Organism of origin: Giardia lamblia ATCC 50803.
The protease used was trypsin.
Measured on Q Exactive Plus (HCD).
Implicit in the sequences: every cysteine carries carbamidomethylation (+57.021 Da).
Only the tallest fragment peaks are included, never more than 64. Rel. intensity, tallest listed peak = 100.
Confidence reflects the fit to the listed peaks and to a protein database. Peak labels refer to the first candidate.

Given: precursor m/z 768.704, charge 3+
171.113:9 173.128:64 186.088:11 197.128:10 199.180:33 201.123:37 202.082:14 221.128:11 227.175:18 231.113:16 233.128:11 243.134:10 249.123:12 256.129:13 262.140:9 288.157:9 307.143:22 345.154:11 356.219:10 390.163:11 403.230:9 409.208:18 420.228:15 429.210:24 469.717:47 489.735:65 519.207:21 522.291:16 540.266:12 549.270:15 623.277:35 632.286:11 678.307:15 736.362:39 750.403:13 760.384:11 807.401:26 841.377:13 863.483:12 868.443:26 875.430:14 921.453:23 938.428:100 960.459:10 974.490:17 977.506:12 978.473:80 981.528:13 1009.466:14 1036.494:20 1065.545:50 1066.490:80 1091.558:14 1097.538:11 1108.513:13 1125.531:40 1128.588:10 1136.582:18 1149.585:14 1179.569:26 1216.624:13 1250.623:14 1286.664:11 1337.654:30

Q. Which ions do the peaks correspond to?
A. 307.143 -> y2 +CK | 420.228 -> y3 +I | 549.270 -> y4 +E | 678.307 -> y5 +E | 841.377 -> y6 +Y | 938.428 -> y7 +P | 469.717 -> y7++ | 1009.466 -> y8 +A | 1066.490 -> y9 +G | 1179.569 -> y10 +L | 623.277 -> b5 | 736.362 -> b6 +I | 807.401 -> b7 +A | 489.735 -> b9++ +NG | 1125.531 -> b10 +F | 960.459 -> b9-H2O | 1108.513 -> b10-NH3 | 1097.538 -> a10 | 171.113 -> internal-LG | 186.088 -> internal-AN | 243.134 -> internal-EL | 356.219 -> internal-LEI | 390.163 -> internal-PYE | 519.207 -> internal-PYEE

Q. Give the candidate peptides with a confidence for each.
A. {"HNELEIANGFLGAPYEEICK": "99%"}

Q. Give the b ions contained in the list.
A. b5, b6, b7, b9 and b10.

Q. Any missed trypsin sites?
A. Count: 0.